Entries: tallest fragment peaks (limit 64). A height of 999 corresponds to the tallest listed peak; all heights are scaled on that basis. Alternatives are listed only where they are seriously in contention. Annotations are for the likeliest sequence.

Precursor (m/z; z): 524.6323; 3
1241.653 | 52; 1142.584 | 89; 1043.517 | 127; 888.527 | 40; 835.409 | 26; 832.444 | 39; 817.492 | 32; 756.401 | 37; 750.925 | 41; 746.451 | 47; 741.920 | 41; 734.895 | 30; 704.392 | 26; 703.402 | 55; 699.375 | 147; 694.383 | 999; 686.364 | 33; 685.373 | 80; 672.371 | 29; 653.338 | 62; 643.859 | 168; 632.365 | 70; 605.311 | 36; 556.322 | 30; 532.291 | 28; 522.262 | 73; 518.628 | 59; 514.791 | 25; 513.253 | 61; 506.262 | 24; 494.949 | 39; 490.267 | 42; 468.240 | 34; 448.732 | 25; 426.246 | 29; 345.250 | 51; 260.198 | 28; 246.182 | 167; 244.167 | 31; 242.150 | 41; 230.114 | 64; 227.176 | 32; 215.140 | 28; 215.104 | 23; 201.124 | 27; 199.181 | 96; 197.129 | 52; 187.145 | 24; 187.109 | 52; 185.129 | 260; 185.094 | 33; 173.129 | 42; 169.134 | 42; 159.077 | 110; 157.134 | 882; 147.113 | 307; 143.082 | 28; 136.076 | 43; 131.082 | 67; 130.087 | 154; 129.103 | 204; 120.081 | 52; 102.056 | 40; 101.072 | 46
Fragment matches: 147.113 [y1 +K], 246.182 [y2 +V], 345.250 [y3 +V], 173.129 [y3(2+)], 632.365 [y6 +GTE], 703.402 [y7 +A], 832.444 [y8 +E], 643.859 [y12(2+)], 694.383 [y13(2+) +T], 750.925 [y14(2+) +L], 185.129 [b2 +AL], 129.103 [y1-H2O], 130.087 [y1-NH3], 685.373 [y13-H2O(2+)], 741.920 [y14-H2O(2+)], 426.246 [b8-H2O(2+)], 490.267 [b10-H2O(2+)], 605.311 [b12-H2O(2+)], 704.392 [b14-H2O(2+)], 157.134 [a2], 518.628 [prec-H2O(3+)], 131.082 [TG-CO internal], 159.077 [TG internal], 187.145 [LT-CO internal], 197.129 [LT-H2O internal], 215.140 [LT internal], 230.114 [AGT internal], 242.150 [IQ internal], 101.072 [imm Q], 102.056 [imm E]
Rank 1: ALTGRIQEAGTEVVK
Match confidence: confident, 99%
Mods: none | Calculated mass: 1570.8679 Da | Intensity explained: 73% | Taxon: Homo sapiens | Observed mass: 1570.875 Da

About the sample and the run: This one is from Homo sapiens. Conditions of this sample: material: colorectal tissue, microdissected cells (FFPE); clinical group: normal mucosa. These are HCD spectra.